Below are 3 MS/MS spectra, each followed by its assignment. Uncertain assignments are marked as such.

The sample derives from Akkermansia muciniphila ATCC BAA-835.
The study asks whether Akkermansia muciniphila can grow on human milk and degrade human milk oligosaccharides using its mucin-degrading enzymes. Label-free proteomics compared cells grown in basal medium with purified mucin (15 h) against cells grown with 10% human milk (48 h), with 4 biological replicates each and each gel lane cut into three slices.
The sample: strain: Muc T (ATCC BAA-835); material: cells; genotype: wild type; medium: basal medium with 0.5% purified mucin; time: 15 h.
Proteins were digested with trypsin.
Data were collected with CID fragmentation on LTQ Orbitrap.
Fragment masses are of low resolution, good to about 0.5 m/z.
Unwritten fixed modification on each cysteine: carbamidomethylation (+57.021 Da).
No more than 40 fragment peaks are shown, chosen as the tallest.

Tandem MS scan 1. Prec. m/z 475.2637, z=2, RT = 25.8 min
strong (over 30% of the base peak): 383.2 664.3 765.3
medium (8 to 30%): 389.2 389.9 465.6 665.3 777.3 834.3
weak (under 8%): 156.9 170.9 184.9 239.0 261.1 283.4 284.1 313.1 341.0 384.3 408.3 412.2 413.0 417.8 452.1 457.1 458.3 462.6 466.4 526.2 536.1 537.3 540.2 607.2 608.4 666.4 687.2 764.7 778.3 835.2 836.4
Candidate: AIPMIYNK
Certainty: 85%
Fragment annotation:
- b2, 184.9
- y2, 261.1
- y6++, 383.2
- b5, 526.2
- y6, 765.3

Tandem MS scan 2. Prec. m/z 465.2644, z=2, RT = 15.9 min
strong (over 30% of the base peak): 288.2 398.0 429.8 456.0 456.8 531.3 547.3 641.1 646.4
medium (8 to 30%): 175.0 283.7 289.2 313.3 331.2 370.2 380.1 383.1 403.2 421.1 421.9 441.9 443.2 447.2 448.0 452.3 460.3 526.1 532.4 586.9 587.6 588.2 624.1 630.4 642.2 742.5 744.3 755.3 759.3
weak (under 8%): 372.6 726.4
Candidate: GLIVSGNNR
Certainty: 50%
Could also be: GIIVSGNNR - 50%
The sequence fits with Ile and with Leu.
Fragment annotation (first sequence):
- y1, 175.0
- y7++, 380.1
- b4, 383.1
- y3, 403.2
- y4-NH3, 443.2
- b5-H2O, 452.3
- precursor-H2O++, 456.0
- y4, 460.3
- y5, 547.3
- b7, 641.1
- b7 M+1, 642.2
- y6, 646.4
- b8, 755.3
- y7, 759.3

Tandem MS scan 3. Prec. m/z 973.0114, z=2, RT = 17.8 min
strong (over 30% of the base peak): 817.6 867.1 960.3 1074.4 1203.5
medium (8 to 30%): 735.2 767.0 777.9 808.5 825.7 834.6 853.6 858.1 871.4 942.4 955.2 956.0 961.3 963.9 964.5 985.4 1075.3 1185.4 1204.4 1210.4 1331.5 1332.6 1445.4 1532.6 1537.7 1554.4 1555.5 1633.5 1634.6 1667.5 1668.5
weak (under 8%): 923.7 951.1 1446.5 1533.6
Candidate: VIVTSNKENPQGSAEIMK
Certainty: 99%
Fragment annotation:
- y7, 735.2
- b15++, 777.9
- y15++, 817.6
- y16++, 867.1
- b8, 871.4
- y17++, 923.7
- y9-H2O, 942.4
- y9, 960.3
- y9 M+1, 961.3
- precursor-H2O++, 963.9
- b9, 985.4
- y10, 1074.4
- y10 M+1, 1075.3
- y11-H2O, 1185.4
- y11, 1203.5
- y11 M+1, 1204.4
- b11, 1210.4
- y12, 1331.5
- y12 M+1, 1332.6
- y14, 1532.6
- y14 M+1, 1533.6